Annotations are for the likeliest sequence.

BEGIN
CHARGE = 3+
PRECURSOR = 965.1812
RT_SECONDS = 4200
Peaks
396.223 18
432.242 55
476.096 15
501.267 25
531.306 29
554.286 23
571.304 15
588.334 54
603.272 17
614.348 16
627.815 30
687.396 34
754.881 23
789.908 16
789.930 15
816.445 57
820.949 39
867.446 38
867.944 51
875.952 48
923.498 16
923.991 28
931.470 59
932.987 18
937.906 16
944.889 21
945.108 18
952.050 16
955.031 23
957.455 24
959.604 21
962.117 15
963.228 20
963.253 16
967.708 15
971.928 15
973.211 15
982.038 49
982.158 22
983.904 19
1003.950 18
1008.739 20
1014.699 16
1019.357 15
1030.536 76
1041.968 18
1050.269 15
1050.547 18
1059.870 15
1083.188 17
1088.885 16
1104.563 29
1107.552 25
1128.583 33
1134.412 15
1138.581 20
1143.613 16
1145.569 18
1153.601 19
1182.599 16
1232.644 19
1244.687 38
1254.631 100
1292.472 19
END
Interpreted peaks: 432.24 = y4, 531.31 = y5 +V, 588.33 = y6 +G, 687.40 = y7 +V, 931.47 = y9 +DE, 1030.54 = y10 +V, 1143.61 = y11 +L, 1244.69 = y12 +T, 501.27 = b4, 614.35 = b5 +L, 816.45 = b7 +TT, 1050.55 = b9 +SF, 1107.55 = b10 +G, 554.29 = b10(2+), 1254.63 = b11 +F, 627.82 = b11(2+), 789.91 = b15(2+), 875.95 = b17(2+) +AT, 982.04 = b19(2+) +LV, 1153.60 = b22(2+) +DEV, 571.30 = y6-17, 396.22 = b3-18, 867.45 = b17-17(2+), 923.50 = b18-18(2+), 923.99 = b18-17(2+), 867.94 = b17-17(2+) isotope
Peptide: [Carbamidomethyl]-KLDSLTTSFGFPVGAATLVDEVGVDVAK (prob. 0.50); else KLD[Carbamidomethyl]SLTTSFGFPVGAATLVDEVGVDVAK (prob. 0.10)
Too few site-determining ions to place the modification firmly.
Neutral mass: 2892.522 Da

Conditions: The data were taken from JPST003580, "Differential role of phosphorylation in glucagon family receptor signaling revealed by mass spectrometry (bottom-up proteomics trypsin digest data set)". The sample material stems from Homo sapiens. The sample was digested using trypsin.